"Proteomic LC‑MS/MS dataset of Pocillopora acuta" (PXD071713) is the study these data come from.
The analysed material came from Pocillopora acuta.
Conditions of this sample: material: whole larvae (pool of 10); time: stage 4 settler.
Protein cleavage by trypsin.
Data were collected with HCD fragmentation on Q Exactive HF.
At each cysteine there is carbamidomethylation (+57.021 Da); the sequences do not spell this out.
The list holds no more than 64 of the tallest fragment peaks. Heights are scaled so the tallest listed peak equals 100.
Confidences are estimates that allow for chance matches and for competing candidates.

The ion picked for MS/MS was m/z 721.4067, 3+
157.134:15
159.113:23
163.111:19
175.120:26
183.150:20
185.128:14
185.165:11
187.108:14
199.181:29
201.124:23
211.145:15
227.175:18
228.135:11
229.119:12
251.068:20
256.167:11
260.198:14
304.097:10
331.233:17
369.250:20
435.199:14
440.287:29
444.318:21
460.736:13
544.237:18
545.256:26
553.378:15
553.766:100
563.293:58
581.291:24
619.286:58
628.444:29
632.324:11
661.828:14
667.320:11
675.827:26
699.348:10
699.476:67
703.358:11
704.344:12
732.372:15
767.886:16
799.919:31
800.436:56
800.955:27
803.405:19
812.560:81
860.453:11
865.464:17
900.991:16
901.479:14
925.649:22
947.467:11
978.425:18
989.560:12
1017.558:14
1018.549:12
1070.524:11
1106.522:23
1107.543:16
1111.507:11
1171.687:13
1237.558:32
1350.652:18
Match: KPAEHPPYADMIIAAILALK
P(correct): 99%
Molecular formula: C101H164N24O26S
Calculated monoisotopic mass: 2161.1969 Da
Explained intensity: 57%
Backbone bonds with an ion: 12 of 19
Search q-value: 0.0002
Neutral mass: 2161.198 Da
Fragment matches: b10 2+ = 553.766, y8 = 812.560, y7 = 699.476, b11 2+ = 619.286, b5 = 563.293, b11 = 1237.558, internal II-CO = 199.181, y6 = 628.444, b12 2+ = 675.827, b10-NH3 2+ = 545.256, b10 = 1106.522, y9 = 925.649, y4 = 444.318, internal IIAA = 369.250, b15 2+ = 803.405, internal II = 227.175, b12 = 1350.652, internal PPYAD = 544.237, y3 = 331.233, b14 2+ = 767.886, b13 2+ = 732.372, internal IA-CO = 157.134, internal IA = 185.128, y19 2+ = 1017.558, internal PAEH = 435.199, y2 = 260.198, b8 2+ = 460.736, internal IAA = 256.167, b12-NH3 2+ = 667.320